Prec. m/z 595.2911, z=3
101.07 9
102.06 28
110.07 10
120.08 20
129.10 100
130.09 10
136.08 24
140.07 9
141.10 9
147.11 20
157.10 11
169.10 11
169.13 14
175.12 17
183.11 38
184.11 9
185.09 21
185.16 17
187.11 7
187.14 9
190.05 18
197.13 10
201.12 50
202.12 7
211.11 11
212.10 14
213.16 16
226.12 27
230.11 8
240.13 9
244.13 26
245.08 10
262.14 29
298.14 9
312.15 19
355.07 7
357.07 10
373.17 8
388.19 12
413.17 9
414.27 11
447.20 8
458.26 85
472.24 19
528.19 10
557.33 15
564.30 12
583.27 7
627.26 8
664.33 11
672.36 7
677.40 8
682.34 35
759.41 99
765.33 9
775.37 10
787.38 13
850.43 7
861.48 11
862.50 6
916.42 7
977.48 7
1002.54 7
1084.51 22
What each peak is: y1+ +K = 147.11, y2+ +D = 262.14, y4+ +PV = 458.26, y5+ +V = 557.33, y6+ +D = 672.36, y7+ +N(+0.98) = 787.38, y8+ +E = 916.42, y10+ +PA = 1084.51, y1-H2O+ = 129.10, y1-NH3+ = 130.09, y2-H2O+ = 244.13, b2-H2O+ = 211.11, b5-H2O+ = 583.27, b6-H2O+ = 682.34, b8-H2O+ = 850.43, a1+ = 102.06, a2+ = 201.12, internal-PAE = 298.14, internal-DVP = 312.15, internal-DEK = 373.17, internal-PAEN(+0.98) = 413.17, internal-VDEK = 472.24, internal-PAEN(+0.98)D = 528.19, internal-PAEN(+0.98)DV = 627.26
Candidate: EVDEKVPAEN(+0.98)DVPVDK
Reliability: 99%
Next best: nothing close
Mods: deamidation on N10; Share of listed intensity explained: 49%; Protein: RE68879p (Dmel\CG17168, Q9W5Q1); Location: 228-243; Species: Drosophila melanogaster; Neutral mass: 1782.851 Da

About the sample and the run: Sample source (organism): Drosophila melanogaster. The protease here was trypsin. For these measurements the instrument was Q Exactive and fragmentation was done by HCD.